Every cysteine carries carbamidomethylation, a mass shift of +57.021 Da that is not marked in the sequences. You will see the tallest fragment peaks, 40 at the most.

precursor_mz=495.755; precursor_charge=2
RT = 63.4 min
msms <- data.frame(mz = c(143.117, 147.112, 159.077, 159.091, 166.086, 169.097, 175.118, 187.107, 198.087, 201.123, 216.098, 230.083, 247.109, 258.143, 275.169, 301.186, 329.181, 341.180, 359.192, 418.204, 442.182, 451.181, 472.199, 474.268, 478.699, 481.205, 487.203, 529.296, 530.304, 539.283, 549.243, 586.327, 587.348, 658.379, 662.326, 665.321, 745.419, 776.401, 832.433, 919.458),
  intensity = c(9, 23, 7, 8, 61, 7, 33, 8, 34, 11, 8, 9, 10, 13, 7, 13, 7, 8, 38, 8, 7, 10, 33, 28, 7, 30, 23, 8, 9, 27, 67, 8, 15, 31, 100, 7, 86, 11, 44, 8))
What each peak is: y1 = 175.118, y3 = 418.204, y4 = 549.243, y5 = 662.326, y7 = 832.433, y8 = 919.458, b2 = 159.077, b3 = 216.098, b4 = 329.181, b3-H2O = 198.087, a4 = 301.186, internal SGL = 258.143
Ranked matches:
  ASGLLMNER | 0.99
Modified residues: none; Chemical formula: C40H71N13O14S; Calculated mass: 989.4964 Da; Explained intensity: 39%; Bonds covered: 7 of 8; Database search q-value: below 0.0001; Neutral mass: 989.495 Da

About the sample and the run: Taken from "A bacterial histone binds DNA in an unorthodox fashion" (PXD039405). Conditions of this sample: organism: Bdellovibrio bacteriovorus; material: cells; extract: whole cell extract; method: Q Exactive, HCD, 120 min gradient. The proteins underwent trypsin digestion. Fragmentation type: HCD.